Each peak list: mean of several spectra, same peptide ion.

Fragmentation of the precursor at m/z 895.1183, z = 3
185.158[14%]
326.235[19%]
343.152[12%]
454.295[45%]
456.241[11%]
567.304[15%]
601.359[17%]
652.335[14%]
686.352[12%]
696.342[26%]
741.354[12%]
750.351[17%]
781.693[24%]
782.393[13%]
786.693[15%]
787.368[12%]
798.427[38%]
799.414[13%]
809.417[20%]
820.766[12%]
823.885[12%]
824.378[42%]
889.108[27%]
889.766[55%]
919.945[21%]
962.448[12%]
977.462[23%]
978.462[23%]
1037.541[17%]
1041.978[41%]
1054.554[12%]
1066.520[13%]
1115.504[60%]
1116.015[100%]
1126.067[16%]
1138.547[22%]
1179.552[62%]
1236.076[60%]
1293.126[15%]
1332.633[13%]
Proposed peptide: VLIQFEDFANHNAFDLLEKYSK(+42.01) - 60% or VLIQFEDFANHNAFDLLEK(+42.01)YSK - 40%
Positional isomers that this scan does not fully resolve.
Protein: NADP-dependent malic enzyme, chloroplastic (MOD1, P16243)
Location: 322-343
Organism: Zea mays
Peak annotations (first sequence): [(185.158, "a2"), (326.235, "b3"), (454.295, "b4"), (567.304, "y4"), (601.359, "b5"), (696.342, "y5"), (741.354, "b13-H2O(2+)"), (750.351, "b13(2+)"), (786.693, "y19(3+)"), (809.417, "y6"), (823.885, "b14(2+)"), (824.378, "y20(3+)"), (889.108, "p-H2O(3+)"), (919.945, "y15(2+)"), (977.462, "y16(2+)"), (1037.541, "y8"), (1041.978, "y17(2+)"), (1115.504, "y18(2+)"), (1116.015, "y18(2+)+i"), (1179.552, "y19(2+)"), (1236.076, "y20(2+)")]

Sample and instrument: The material is from Zea mays. Fragmentation: CID.